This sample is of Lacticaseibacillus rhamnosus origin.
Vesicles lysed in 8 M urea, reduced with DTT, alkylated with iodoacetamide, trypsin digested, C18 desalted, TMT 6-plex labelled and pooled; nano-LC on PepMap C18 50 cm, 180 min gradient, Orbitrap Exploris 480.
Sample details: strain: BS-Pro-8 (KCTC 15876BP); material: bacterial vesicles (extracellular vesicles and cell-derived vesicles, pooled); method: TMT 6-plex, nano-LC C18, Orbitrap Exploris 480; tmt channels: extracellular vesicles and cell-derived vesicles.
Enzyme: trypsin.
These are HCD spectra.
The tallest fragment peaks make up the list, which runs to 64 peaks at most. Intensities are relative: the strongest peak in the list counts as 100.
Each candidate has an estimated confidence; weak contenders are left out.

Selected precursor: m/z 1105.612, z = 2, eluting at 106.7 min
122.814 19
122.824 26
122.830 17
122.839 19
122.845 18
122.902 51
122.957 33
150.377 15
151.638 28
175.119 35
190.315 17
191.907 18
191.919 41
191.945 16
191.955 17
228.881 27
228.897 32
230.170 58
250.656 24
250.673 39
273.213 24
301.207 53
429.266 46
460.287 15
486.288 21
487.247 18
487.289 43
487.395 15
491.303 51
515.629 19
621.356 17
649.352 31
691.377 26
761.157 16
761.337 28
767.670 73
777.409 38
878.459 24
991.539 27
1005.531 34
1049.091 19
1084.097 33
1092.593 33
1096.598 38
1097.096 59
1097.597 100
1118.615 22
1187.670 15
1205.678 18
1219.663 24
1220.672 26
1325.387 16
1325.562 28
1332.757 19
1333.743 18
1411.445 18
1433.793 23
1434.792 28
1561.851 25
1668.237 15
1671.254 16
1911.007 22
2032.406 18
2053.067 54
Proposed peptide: [TMT6plex]-AQGYQTLTITNVGSSTLAR 0.90
Formula: C92[13C]4H161N26[15N]O32
Calculated monoisotopic mass: 2209.1906 Da
Explained intensity: 47%
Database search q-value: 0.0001
Measured neutral mass: 2209.209 Da
Residues whose order the peaks leave open: T10-V12, G13-S15, T16-A18
Peak annotations:
precursor-NH3^2+ isotope: 1097.597
precursor-NH3^2+: 1097.096
cleaved tag: 230.170
b1: 301.207
b2: 429.266
precursor-H2O^2+: 1096.598
b5: 777.409
y1: 175.119
y10: 1005.531
b8: 1092.593
b4: 649.352
y14 isotope: 1434.792
b7: 991.539
y12 isotope: 1220.672
y7: 691.377
y15: 1561.851
b6: 878.459
y12: 1219.663
a1: 273.213
y14: 1433.793
y11: 1118.615
b3: 486.288
y13: 1332.757
b9: 1205.678
a4: 621.356
b9-H2O: 1187.670
y4: 460.287